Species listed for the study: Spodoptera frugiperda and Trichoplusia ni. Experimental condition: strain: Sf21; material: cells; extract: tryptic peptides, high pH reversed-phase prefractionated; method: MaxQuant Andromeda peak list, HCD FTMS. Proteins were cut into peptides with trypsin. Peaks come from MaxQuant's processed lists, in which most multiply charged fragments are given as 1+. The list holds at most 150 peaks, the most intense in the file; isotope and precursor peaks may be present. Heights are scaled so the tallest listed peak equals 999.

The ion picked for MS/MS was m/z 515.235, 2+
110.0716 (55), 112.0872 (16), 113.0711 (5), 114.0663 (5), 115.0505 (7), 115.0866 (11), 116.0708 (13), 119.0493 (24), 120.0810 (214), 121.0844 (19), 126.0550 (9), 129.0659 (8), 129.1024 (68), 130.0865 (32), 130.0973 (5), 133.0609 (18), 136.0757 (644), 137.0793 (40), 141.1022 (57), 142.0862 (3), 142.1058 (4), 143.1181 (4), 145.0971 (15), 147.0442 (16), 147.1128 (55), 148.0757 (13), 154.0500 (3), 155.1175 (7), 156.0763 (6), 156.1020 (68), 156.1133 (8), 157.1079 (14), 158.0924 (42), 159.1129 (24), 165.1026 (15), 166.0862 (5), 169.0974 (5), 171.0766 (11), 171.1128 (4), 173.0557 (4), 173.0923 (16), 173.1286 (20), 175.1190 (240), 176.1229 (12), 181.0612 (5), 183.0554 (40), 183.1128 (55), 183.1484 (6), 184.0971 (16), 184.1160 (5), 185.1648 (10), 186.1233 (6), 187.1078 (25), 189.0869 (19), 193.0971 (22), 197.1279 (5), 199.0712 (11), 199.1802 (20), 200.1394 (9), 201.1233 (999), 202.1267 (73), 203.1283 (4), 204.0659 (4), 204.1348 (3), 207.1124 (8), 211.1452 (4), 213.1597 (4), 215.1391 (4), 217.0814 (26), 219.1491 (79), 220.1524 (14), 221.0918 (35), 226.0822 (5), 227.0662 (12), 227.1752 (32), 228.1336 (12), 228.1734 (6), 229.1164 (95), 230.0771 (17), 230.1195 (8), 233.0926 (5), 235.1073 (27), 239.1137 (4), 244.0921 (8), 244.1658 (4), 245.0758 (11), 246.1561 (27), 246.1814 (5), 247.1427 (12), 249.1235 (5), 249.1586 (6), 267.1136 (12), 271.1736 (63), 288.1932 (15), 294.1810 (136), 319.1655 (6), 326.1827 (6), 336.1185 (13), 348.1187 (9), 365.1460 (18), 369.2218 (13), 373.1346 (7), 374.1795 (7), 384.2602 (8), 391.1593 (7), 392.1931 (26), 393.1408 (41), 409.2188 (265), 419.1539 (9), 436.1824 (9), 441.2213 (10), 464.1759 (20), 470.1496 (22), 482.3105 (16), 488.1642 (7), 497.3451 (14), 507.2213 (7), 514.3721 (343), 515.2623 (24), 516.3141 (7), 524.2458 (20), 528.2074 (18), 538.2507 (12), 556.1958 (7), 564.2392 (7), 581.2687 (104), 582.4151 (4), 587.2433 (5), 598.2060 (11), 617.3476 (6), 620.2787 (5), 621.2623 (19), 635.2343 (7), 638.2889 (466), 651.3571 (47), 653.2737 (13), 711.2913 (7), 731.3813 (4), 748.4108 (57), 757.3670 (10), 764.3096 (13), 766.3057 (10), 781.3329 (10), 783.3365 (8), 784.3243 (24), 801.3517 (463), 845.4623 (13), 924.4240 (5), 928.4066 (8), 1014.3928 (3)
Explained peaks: 175.1190 y1+ +R | 246.1561 y2+ +A | 409.2188 y3+ +Y | 524.2458 y4+ +D | 581.2687 y5+ +G | 638.2889 y6+ +G | 801.3517 y7+ +Y | 229.1164 b2+ +DI | 157.1079 y1-H2O+ | 158.0924 y1-NH3+ | 392.1931 y3-NH3+ | 507.2213 y4-NH3+ | 564.2392 y5-NH3+ | 620.2787 y6-H2O+ | 783.3365 y7-H2O+ | 766.3057 b7-H2O+ | 201.1233 a2+ | 115.0505 int GG | 173.0557 int GD | 193.0971 int YG-CO | 207.1124 int YA-CO | 221.0918 int YG | 230.0771 int GGD | 235.1073 int YA | 336.1185 int GDY | 393.1408 int YGGD | 112.0872 imm R-NH3 | 136.0757 imm Y | 137.0793 imm Y iso1 | 176.1229 y1+ iso1 | 202.1267 a2+ iso1 | 203.1283 a2+ iso2 | 230.1195 b2+ iso1
Shortlist:
#1 DIYGGDYAR: firm, 99%
Modified residues: none
Formula: C45H64N12O16
Theoretical neutral mass: 1028.4563 Da
Share of listed intensity explained: 61%
Precursor neutral mass: 1028.455 Da
Stretches of unproven order: D1-I2